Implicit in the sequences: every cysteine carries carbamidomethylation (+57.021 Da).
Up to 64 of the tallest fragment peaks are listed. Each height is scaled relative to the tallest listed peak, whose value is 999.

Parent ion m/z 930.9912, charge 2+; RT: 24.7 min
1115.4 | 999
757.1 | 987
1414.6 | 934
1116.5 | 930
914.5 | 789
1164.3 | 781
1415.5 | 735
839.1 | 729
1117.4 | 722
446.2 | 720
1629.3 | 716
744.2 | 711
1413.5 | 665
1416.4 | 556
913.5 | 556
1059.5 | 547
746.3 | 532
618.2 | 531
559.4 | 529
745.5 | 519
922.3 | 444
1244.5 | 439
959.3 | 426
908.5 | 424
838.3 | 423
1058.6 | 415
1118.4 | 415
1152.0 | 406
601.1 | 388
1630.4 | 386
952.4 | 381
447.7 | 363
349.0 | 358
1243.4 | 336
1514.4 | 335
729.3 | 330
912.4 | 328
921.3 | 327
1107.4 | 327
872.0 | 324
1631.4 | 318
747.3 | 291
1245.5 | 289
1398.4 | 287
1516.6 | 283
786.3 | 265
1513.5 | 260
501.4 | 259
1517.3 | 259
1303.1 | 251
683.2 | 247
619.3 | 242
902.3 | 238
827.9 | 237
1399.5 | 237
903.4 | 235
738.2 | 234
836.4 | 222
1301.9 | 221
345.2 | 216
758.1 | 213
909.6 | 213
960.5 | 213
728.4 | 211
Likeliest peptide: NAYVGLQGQWGQLTLGR
Match confidence: very strong
Modifications: none
Theoretical neutral mass: 1859.9642 Da
Precursor mass error: +1.9 ppm
Cleavages seen: 10 of 16
Measured neutral mass: 1859.968 Da
Labelled peaks: 345.2 [y3] | 349.0 [b3] | 446.2 [y4] | 559.4 [y5] | 601.1 [b6-NH3] | 618.2 [b6] | 619.3 [b6 13C] | 728.4 [b7-H2O] | 744.2 [y7] | 746.3 [b7] | 747.3 [b7 13C] | 757.1 [y14(2+)] | 786.3 [b8-NH3] | 838.3 [y15(2+)] | 1058.6 [y9] | 1115.4 [y10] | 1243.4 [y11] | 1398.4 [b13-NH3] | 1399.5 [b13-NH3 13C] | 1413.5 [y13] | 1516.6 [b14]

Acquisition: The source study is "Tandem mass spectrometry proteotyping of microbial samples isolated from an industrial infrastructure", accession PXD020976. Proteolysis was carried out with trypsin. Acquisition instrument: LTQ Orbitrap. Fragments were measured at unit resolution, so match them within 0.5 m/z.